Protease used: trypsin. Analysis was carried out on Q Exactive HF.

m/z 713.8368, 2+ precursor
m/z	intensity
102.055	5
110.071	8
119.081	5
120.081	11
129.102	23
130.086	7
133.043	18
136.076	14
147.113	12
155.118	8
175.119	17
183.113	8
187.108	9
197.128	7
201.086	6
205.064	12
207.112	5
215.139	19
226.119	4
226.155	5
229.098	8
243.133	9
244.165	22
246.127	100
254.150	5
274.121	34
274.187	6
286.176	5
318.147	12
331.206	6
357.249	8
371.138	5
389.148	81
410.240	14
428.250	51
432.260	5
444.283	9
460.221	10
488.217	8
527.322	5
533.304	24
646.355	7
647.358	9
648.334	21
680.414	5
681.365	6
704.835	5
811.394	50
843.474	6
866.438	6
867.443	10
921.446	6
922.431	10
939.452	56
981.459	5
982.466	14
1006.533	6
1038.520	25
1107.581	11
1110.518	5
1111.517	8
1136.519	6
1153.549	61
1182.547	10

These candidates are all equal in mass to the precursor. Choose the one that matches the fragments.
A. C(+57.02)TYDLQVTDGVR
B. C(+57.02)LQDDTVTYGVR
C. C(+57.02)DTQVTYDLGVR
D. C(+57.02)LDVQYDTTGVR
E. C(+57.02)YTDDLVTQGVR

The answer is D.

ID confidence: 0.99
Assignments:
- 246.127: a2
- 389.148: b3
- 1153.549: y10
- 939.452: y8
- 811.394: y7
- 274.121: b2
- 1038.520: y9
- 533.304: y5
- 648.334: y6
- 133.043: a1
- 175.119: y1
- 136.076: immonium Y
- 922.431: y8-NH3
- 460.221: a4
- 488.217: b4
- 921.446: y8-H2O
- 274.187: y2
- 331.206: y3
- 1136.519: y10-NH3
- 371.138: b3-H2O
- 432.260: y4
- 704.835: p-H2O^2+